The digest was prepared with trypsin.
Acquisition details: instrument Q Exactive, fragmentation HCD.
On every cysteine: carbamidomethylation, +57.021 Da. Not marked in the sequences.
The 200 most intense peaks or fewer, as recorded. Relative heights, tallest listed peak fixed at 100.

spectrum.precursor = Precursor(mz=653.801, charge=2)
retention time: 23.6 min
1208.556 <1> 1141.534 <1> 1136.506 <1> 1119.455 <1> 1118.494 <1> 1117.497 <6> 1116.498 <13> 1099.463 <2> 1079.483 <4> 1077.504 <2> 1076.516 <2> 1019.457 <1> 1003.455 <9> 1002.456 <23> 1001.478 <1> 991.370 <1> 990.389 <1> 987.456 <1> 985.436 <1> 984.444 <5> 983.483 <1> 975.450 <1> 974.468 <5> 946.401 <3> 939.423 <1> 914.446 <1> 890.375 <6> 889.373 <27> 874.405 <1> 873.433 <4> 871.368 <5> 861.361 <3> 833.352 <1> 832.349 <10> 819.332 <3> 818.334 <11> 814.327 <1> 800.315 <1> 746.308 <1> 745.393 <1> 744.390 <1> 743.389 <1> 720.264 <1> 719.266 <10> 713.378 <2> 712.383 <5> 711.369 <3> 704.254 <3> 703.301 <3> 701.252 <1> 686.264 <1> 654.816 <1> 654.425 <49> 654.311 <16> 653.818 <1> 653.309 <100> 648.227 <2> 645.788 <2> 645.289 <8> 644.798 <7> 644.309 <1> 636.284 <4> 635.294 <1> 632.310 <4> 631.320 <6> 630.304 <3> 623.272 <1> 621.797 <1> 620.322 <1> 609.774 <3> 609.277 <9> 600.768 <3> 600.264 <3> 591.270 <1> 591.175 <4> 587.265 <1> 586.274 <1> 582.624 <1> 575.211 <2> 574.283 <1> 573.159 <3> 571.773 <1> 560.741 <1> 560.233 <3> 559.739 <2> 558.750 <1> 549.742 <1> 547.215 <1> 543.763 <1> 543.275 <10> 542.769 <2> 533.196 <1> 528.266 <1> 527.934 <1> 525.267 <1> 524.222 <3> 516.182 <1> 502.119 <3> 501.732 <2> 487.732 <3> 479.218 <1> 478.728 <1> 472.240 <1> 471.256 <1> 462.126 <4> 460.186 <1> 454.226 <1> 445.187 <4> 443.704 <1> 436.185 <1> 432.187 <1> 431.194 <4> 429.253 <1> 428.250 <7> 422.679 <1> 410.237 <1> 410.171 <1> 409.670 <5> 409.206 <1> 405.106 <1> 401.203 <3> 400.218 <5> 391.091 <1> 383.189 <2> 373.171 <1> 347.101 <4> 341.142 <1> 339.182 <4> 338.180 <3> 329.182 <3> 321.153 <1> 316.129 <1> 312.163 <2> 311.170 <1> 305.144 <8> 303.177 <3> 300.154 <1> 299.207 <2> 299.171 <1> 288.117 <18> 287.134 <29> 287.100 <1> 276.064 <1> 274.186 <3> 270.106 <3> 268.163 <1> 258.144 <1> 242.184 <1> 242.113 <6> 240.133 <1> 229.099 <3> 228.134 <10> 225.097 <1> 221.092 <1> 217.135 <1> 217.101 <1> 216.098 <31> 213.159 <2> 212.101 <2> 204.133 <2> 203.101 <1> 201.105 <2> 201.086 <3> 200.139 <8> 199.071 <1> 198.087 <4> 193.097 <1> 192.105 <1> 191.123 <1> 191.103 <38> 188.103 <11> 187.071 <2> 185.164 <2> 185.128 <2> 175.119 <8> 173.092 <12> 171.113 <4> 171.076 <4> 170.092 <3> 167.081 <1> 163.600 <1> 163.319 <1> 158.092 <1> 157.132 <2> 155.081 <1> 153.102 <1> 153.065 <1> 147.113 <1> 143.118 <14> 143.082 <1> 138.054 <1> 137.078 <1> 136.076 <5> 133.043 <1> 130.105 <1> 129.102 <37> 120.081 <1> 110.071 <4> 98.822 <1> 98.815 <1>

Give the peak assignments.
- 133.043: C(cam) immonium
- 143.118: a2+
- 153.102: b2-H2O+
- 157.132: int AL-CO
- 171.113: b2+
- 173.092: y2-H2O+
- 185.128: int AL
- 187.071: int DA
- 188.103: int NT-CO
- 191.103: y2+
- 192.105: y2+ isotope
- 198.087: int NT-H2O
- 200.139: int LN-CO
- 216.098: int NT
- 217.101: int NT isotope
- 228.134: int LN
- 240.133: int KE-H2O
- 242.184: int LK
- 258.144: int KE
- 276.064: int DC
- 287.134: y3-H2O+
- 288.117: y3-NH3+
- 299.171: int ALN
- 299.207: b3+
- 300.154: int DAL
- 305.144: y3+
- 311.170: int LNT-H2O
- 329.182: int LNT
- 347.101: int CDA
- 373.171: int KED
- 391.091: int DCD
- 400.218: y4-H2O+
- 401.203: y4-NH3+
- 405.106: int EDC
- 409.670: b7++
- 410.171: b7++ isotope
- 410.237: b4-H2O+
- 428.250: b4+
- 429.253: b4+ isotope
- 436.185: b8-H2O++
- 445.187: b8++
- 460.186: int CDAL
- 462.126: int DCDA
- 471.256: y5-H2O+
- 472.240: y5-NH3+
- 501.732: b9++
- 525.267: b5-H2O+
- 543.275: b5+
- 549.742: b10-H2O++
- 558.750: b10++
- 559.739: y10-H2O++
- 560.233: y10-NH3++
- 587.265: y6-NH3+
- 609.277: b11++
- 609.774: b11++ isotope
- 644.798: p-H2O++
- 645.289: p-NH3++
- 645.788: p-NH3++ isotope
- 703.301: b6+
- 746.308: y7-H2O+
- 800.315: b7-H2O+
- 818.334: b7+
- 819.332: b7+ isotope
- 871.368: b8-H2O+
- 889.373: b8+
- 890.375: b8+ isotope
- 984.444: b9-H2O+
- 990.389: y9-H2O+
- 991.370: y9-NH3+
- 1002.456: b9+
- 1003.455: b9+ isotope
- 1099.463: b10-NH3+
- 1116.498: b10+
- 1117.497: b10+ isotope
- 1118.494: b10+ 2nd isotope
- 1119.455: y10-NH3+

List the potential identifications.
GLKEDCDALNTA (confidence 0.99)

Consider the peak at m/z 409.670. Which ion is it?
That's b7++ at m/z 409.670, in other words the first 7 residues (GLKEDCD), charge 2+.

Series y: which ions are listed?
y2 and y3.